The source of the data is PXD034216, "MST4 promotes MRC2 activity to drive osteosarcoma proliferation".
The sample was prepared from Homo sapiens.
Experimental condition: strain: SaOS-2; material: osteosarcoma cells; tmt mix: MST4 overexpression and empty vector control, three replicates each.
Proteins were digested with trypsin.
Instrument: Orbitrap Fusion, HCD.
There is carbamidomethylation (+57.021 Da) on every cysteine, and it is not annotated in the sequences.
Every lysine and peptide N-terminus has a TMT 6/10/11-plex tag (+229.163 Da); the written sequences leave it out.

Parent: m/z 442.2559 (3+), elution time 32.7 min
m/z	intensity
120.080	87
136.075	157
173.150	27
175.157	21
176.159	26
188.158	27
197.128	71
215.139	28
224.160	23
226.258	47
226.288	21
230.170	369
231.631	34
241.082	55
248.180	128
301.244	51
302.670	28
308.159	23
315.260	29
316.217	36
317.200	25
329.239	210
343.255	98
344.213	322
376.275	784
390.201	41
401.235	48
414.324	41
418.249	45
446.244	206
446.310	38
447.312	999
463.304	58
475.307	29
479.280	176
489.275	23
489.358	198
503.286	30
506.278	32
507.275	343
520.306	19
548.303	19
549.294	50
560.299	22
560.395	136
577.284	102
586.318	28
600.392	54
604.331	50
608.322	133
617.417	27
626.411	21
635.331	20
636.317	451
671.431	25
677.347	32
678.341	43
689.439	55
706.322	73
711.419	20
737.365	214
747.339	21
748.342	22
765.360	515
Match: NYEEIAK (0.99)
Monoisotopic mass: 1323.7440 Da; Mass error: +1.4 ppm; Bonds covered: 6 of 6; Order not fixed by the main ion series: none
Fragment matches: 447.312 y2, 376.275 y1, 765.360 b4, 636.317 b3, 230.170 intact tag, 507.275 b2, 344.213 b1, 737.365 a4, 479.280 a2, 136.075 Imm-Y, 560.395 y3, 608.322 a3, 689.439 y4, 401.235 y5-NH3++, 316.217 a1, 671.431 y4-H2O, 224.160 y2++